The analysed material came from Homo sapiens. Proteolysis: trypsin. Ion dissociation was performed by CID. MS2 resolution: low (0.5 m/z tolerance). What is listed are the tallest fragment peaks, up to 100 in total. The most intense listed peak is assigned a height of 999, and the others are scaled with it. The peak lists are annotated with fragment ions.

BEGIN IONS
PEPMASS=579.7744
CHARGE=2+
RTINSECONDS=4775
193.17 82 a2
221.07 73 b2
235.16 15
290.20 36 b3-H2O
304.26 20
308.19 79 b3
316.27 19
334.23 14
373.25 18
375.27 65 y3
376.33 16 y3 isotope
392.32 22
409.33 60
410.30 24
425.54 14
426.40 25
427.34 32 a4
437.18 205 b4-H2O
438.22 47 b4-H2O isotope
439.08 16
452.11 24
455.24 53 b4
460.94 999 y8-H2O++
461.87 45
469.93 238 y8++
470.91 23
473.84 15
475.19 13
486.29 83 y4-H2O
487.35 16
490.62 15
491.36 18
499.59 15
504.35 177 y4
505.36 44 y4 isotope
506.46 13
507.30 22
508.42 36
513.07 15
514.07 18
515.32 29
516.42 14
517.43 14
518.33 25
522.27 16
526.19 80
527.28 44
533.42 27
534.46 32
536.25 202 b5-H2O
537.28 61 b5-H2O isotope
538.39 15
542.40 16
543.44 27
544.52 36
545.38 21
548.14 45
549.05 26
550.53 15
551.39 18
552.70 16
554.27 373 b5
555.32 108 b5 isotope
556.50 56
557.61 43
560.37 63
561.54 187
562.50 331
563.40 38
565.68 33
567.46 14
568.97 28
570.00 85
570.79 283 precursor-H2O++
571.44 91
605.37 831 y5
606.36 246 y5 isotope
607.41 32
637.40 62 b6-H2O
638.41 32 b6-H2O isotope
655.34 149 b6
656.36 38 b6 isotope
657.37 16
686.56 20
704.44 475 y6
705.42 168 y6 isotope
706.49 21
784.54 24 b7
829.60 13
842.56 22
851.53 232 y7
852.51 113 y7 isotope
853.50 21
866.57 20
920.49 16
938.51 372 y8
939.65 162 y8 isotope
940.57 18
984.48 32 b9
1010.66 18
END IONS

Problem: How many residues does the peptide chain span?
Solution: 10 residues in total.

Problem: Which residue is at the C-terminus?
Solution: R = arginine.

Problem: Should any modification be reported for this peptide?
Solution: Yes. Modification list: formylation on T7.

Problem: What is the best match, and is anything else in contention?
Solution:
- GYSFVTT(fo)AER: 0.90

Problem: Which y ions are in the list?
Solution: y3, y4, y5, y6, y7 and y8.

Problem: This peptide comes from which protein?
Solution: Actin, alpha skeletal muscle (ACTA1, P68133), residues 199 to 208 (other genes whose proteins hold it: 3).

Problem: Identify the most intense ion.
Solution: Ion y8-H2O++ is the peak at m/z 460.94: the last 8 residues (SFVTTAER), charge 2+ after loss of water.

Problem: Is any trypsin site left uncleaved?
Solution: Zero.